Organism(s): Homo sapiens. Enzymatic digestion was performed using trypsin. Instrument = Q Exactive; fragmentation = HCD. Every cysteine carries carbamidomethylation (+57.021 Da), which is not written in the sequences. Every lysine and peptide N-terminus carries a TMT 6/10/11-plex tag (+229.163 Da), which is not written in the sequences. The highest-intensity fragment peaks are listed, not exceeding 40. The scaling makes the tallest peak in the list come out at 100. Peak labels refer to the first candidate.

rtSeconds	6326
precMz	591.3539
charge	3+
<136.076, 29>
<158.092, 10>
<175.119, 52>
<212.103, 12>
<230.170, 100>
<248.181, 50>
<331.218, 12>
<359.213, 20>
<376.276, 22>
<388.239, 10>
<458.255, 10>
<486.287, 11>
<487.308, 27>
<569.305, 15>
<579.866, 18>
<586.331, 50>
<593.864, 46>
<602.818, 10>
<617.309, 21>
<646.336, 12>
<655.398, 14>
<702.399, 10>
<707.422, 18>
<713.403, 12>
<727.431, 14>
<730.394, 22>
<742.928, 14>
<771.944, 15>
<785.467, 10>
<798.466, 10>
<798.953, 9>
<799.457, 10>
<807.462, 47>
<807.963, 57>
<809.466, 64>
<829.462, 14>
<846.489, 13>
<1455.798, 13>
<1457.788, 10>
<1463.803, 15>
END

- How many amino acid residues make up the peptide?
  Peptide length = 14 residues.

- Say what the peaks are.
  whole tag = 230.17, y1 = 175.12, y6 = 586.33, b8 2+ = 593.86, b6 = 730.39, b5 = 617.31, b1 = 359.21, y13 2+ = 707.42, y6-NH3 = 569.31, y12-NH3 2+ = 655.40, b7 = 829.46, b12 2+ = 742.93, a1 = 331.22, internal PGG = 212.10, y1-NH3 = 158.09, a6 = 702.40

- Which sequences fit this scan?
  ESGGGLVKPGGSLR (near certain)

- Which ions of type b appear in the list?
  b1, b5, b6, b7, b8 and b12.

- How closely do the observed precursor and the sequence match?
  The m/z should be 591.3525 in theory, so the error is +2.3 ppm.